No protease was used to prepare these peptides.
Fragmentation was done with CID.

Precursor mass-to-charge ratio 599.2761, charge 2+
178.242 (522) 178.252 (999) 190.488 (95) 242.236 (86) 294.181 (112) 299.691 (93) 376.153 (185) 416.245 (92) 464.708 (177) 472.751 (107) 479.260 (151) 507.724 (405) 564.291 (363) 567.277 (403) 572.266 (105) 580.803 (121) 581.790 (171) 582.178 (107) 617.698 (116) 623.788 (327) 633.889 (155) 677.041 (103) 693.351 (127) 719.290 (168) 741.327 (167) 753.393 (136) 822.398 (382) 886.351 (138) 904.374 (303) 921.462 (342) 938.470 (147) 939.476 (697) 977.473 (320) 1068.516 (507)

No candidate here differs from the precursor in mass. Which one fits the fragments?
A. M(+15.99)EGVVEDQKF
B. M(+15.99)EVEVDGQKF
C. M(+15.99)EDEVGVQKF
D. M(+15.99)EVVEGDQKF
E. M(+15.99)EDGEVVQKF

The answer is B.

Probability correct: 99%
Assignments: 567.277: parent-CH4SO++, 822.398: y7, 921.462: y8, 904.374: b8, 376.153: b3, 719.290: b6, 479.260: y4, 886.351: b8-H2O, 693.351: y6, 294.181: y2